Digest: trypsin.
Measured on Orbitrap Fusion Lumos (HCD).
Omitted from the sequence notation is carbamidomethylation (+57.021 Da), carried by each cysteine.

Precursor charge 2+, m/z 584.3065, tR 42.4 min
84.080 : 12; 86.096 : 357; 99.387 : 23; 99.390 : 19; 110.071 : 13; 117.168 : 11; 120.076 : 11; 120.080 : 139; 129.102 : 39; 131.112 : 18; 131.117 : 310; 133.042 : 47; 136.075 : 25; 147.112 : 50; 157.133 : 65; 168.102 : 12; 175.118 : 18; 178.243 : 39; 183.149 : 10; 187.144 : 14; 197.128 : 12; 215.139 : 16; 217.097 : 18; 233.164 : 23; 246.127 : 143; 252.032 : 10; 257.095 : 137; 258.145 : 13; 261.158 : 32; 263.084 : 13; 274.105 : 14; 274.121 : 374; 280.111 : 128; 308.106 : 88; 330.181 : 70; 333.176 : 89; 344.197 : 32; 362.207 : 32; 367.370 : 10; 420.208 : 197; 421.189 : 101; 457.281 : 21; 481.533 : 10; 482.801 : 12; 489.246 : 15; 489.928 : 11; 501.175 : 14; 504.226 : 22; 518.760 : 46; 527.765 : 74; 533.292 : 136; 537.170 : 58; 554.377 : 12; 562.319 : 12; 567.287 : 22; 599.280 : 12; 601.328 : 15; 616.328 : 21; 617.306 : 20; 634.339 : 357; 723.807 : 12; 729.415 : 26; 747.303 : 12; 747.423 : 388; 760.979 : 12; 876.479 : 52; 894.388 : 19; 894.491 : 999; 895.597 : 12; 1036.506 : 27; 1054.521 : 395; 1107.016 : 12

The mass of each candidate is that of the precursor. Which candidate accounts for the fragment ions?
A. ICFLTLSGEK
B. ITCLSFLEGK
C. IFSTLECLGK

ICFLTLSGEK, listed as A. For the b and y ions, the match counts are 11 for A, 5 for B and 5 for C.

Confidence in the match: confident
Identified fragments:
ion	m/z
y1	147.112
y3	333.176
y4	420.208
y5	533.292
y6	634.339
y7	747.423
y8	894.491
y9	1054.521
y9 2+	527.765
b2	274.121
b3	421.189
y1-H2O	129.102
y2-H2O	258.145
y6-H2O	616.328
y7-H2O	729.415
y8-H2O	876.479
y9-H2O	1036.506
y9-H2O 2+	518.760
b5-H2O	617.306
a2	246.127
int(LT-CO)	187.144
int(LT-H2O)	197.128
int(LT)	215.139
int(FL-CO)	233.164
int(FL)	261.158
int(SGE)	274.105
int(CF-CO)	280.111
int(CF)	308.106
int(FLT-H2O)	344.197
int(FLT)	362.207
immonium K-NH3	84.080
immonium L/I	86.096
immonium F	120.080
immonium C(cam)	133.042